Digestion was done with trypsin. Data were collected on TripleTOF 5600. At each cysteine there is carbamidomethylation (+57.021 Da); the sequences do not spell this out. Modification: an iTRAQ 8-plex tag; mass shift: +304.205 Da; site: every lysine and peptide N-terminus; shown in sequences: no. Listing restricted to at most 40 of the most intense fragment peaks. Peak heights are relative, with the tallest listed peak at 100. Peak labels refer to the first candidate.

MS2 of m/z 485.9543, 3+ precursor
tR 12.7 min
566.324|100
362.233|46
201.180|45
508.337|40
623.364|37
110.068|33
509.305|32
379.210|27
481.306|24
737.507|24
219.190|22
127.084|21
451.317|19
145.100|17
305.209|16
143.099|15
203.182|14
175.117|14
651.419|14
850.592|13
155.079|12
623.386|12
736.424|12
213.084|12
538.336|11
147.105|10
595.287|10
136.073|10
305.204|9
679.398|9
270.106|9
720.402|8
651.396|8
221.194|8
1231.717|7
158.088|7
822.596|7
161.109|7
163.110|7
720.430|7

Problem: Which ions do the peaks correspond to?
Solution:
m/z 155.08: int GP
m/z 213.08: int PD
m/z 270.11: int GPD
m/z 305.21: intact tag
m/z 362.23: b1
m/z 451.32: y1
m/z 481.31: a2
m/z 508.34: y2
m/z 509.31: b2
m/z 538.34: a3
m/z 566.32: b3
m/z 623.36: y3
m/z 679.40: b4
m/z 720.43: y4
m/z 736.42: b5

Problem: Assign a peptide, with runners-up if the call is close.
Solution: {"GFGIGPDGK": 0.99}

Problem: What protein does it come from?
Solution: Pyruvate dehydrogenase E1 component subunit alpha (Ahy_A02g009653, A0A445EHL8), residues 2363 to 2371; the same sequence is also encoded elsewhere (other genes: 3).

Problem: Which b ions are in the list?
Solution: b1, b2, b3, b4 and b5.